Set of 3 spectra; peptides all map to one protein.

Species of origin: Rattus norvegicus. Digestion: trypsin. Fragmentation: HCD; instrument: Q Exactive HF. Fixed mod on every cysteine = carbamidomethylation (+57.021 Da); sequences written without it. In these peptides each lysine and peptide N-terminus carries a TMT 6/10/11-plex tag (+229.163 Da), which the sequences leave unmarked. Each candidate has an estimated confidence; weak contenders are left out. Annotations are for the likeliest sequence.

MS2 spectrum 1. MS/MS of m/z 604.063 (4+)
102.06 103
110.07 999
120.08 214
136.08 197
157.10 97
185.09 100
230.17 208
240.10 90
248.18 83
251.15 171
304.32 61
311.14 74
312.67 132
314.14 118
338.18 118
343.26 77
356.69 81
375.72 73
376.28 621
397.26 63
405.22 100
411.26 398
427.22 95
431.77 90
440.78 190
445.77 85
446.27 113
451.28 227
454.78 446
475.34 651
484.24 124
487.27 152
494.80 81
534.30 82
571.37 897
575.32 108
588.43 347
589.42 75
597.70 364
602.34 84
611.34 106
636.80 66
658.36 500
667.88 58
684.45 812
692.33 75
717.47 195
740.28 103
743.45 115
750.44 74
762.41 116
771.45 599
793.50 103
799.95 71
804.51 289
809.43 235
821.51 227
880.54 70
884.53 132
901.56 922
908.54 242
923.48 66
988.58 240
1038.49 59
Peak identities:
E immonium 102.06
H immonium 110.07
Y immonium 136.08
tag ion 230.17
y6^2 356.69
y7^2 405.22
y4 446.27
y5 575.32
y11^2 636.80
b4 658.36
y12-17^2 692.33
a5 743.45
b5 771.45
y7 809.43
b6 884.53
y8 923.48
y9 1038.49
Possible sequences:
#1 EELGLIEQAYDNPHEALSR (0.99)

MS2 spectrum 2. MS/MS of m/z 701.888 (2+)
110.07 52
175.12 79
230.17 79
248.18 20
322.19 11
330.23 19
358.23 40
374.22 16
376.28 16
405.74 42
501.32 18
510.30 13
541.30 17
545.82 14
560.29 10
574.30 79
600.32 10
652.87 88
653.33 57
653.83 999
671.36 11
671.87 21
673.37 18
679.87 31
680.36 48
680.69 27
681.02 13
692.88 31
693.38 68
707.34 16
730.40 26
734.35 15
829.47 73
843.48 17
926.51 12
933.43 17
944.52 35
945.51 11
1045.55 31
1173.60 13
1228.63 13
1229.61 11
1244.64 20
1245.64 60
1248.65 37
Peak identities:
H immonium 110.07
y1 175.12
tag ion 230.17
y2 322.19
a1 330.23
b1 358.23
b8^2 541.30
y4 560.29
b3 574.30
b4 673.37
parent-18^2 692.88
parent-17^2 693.38
b5 730.40
y7 829.47
b6 843.48
b7-18 926.51
b7 944.52
y9 1045.55
Possible sequences:
#1 QTDVGITHFR (0.99)

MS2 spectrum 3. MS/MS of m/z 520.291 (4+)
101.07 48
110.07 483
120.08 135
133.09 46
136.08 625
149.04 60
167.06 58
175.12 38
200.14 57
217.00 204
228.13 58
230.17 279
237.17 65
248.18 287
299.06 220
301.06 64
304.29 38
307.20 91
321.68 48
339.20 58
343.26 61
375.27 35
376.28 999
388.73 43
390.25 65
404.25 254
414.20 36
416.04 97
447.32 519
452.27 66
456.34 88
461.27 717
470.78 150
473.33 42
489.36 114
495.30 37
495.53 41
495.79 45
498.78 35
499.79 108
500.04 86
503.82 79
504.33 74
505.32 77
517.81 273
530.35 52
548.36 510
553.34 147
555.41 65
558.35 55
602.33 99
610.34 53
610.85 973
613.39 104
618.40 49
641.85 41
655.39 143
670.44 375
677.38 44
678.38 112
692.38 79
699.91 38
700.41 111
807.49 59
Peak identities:
H immonium 110.07
Y immonium 136.08
internal NI-28 200.14
internal NI 228.13
tag ion 230.17
y4-18^2 339.20
b1 343.26
y1 376.28
b5^2 404.25
internal NIAD 414.20
y2 447.32
b6-18^2 452.27
b2 456.34
b6^2 461.27
b7^2 517.81
y3-18 530.35
y3 548.36
b8^2 553.34
b3 555.41
b9-17^2 602.33
b9^2 610.85
b4 670.44
y4-18 677.38
b10^2 692.38
b5 807.49
Possible sequences:
#1 LIVDHNIADYM[Oxidation]TAK (0.99)

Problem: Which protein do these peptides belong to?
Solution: Pre-mRNA-processing-splicing factor 8 (Prpf8, G3V6H2).